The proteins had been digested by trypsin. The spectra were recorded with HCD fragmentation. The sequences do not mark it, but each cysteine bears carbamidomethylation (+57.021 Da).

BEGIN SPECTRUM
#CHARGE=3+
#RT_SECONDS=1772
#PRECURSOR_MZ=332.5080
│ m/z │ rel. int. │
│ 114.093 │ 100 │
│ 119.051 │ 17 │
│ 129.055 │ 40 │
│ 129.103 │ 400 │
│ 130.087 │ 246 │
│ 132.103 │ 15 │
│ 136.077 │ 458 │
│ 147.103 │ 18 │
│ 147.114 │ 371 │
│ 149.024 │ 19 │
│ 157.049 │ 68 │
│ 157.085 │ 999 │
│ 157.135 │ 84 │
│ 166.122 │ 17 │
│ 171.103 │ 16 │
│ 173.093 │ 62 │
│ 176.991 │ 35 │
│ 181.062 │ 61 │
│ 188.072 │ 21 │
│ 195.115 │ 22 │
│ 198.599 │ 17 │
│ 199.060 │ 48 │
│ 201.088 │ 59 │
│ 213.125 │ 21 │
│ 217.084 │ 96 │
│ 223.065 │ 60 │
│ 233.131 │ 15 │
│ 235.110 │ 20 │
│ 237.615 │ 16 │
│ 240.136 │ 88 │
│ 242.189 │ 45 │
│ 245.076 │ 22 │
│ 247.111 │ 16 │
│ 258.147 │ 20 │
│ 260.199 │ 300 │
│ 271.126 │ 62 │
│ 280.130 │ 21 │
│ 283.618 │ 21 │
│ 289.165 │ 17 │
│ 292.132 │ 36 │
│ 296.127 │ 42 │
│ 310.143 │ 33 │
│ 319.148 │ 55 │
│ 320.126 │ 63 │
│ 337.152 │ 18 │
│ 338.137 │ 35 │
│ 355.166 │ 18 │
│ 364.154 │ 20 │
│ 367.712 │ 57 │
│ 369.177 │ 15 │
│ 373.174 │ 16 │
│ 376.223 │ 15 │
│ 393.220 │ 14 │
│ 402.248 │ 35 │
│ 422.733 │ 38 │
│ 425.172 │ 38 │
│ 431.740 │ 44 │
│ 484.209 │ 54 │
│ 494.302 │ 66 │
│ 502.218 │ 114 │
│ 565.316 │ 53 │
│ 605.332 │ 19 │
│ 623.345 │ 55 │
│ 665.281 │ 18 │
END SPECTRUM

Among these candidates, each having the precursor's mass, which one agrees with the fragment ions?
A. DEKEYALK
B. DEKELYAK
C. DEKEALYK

Choice A, DEKEYALK.

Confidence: confident, 99%
Labelled peaks:
Imm-Y	136.077
y1-H2O	129.103
y1	147.114
y2	260.199
y1-NH3	130.087
b4	502.218
a2	217.084
y4	494.302
y6-NH3++	367.712
y5	623.345
b4-H2O	484.209
y2-H2O	242.189
y7-H2O++	431.740
b2	245.076
int(EYA)	364.154
y5-H2O	605.332
b3-H2O	355.166
b5	665.281
y3++	166.122
b3	373.174
y6++	376.223